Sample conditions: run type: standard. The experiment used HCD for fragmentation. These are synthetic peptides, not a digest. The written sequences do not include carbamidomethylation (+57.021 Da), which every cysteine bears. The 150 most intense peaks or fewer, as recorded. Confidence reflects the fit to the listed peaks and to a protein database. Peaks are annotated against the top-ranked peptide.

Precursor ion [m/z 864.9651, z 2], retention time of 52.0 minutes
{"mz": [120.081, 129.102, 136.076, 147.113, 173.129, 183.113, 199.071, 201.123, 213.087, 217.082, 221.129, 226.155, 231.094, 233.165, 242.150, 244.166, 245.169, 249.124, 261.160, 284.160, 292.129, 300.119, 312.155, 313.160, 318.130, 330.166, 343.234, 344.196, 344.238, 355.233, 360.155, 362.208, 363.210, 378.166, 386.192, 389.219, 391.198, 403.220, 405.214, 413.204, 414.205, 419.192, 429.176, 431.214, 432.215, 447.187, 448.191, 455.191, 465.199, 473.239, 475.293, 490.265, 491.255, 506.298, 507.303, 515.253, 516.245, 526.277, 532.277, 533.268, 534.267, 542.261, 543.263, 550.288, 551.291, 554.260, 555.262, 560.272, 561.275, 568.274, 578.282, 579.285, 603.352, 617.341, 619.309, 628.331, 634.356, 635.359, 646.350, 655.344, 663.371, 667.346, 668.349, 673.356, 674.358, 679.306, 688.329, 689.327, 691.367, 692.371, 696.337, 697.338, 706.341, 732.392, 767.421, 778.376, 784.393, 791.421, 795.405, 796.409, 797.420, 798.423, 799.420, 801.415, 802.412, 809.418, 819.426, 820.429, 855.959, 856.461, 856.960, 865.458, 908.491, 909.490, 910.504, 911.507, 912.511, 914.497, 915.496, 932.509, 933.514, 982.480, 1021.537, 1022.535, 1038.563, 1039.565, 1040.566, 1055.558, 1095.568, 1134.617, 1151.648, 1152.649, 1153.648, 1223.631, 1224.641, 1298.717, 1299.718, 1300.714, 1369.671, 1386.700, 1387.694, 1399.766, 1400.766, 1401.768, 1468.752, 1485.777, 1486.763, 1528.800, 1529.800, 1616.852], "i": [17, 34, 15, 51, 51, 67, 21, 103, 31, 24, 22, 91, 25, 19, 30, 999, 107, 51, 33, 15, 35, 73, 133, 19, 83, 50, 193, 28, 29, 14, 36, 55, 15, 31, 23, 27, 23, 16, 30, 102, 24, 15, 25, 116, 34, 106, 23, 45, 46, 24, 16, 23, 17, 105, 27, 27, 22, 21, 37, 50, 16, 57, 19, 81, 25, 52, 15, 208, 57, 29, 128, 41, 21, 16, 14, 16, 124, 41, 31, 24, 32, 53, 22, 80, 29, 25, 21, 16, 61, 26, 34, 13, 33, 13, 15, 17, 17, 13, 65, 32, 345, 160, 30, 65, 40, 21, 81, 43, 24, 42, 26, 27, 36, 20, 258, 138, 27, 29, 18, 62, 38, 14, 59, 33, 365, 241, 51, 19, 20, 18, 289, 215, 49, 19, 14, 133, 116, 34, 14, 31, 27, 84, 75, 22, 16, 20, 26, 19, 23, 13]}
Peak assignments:
147.113	y1
244.166	y2
343.234	y3
506.298	y4
634.356	y5
797.420	y6
910.504	y7
1038.563	y8
1151.648	y9
1298.717	y10
1399.766	y11
1528.800	y12
201.123	b2
330.166	b3
431.214	b4
578.282	b5
691.367	b6
819.426	b7
932.509	b8
1095.568	b9
1223.631	b10
1386.700	b11
1485.777	b12
129.102	y1-H2O
226.155	y2-H2O
1021.537	y8-NH3
1134.617	y9-NH3
183.113	b2-H2O
312.155	b3-H2O
413.204	b4-H2O
560.272	b5-H2O
673.356	b6-H2O
801.415	b7-H2O
914.497	b8-H2O
1369.671	b11-NH3
173.129	a2
403.220	a4
550.288	a5
663.371	a6
855.959	precursor-H2O(2+)
199.071	int SE-H2O
217.082	int SE
221.129	int TF-CO
233.165	int FL-CO
242.150	int LQ
249.124	int TF
261.160	int FL
292.129	int YQ
300.119	int SET-H2O
318.130	int SET
344.196	int TFL-H2O
355.233	int LQI
360.155	int ETF-H2O
362.208	int TFL
378.166	int ETF
389.219	int FLQ
391.198	int QYV
405.214	int QIY
455.191	int YQY
465.199	int SETF
490.265	int TFLQ
533.268	int QIYQ
554.260	int YQYV
568.274	int IYQY
120.081	F immonium
136.076	Y immonium
245.169	y2+i
313.160	b3-H2O+i
344.238	y3+i
363.210	int TFL+i
414.205	b4-H2O+i
432.215	b4+i
507.303	y4+i
534.267	int QIYQ+i
551.291	a5+i
555.262	int YQYV+i
561.275	b5-H2O+i
579.285	b5+i
635.359	y5+i
674.358	b6-H2O+i
692.371	b6+i
798.423	y6+i
799.420	y6+2i
802.412	b7-H2O+i
820.429	b7+i
856.461	precursor-H2O(2+)+i
856.960	precursor-H2O(2+)+2i
911.507	y7+i
912.511	y7+2i
915.496	b8-H2O+i
933.514	b8+i
1022.535	y8-NH3+i
1039.565	y8+i
1040.566	y8+2i
1152.649	y9+i
1153.648	y9+2i
1224.641	b10+i
1299.718	y10+i
1300.714	y10+2i
1387.694	b11+i
1400.766	y11+i
1401.768	y11+2i
1529.800	y12+i
Peptide call: LSETFLQIYQYVPK
Estimated probability: 0.99
Other candidates: none in contention
Modified residues: none | Formula: C83H125N17O23 | Calculated mass: 1727.9134 Da | Intensity explained: 86% | Cleavages seen: 12 of 13 | Precursor neutral mass: 1727.916 Da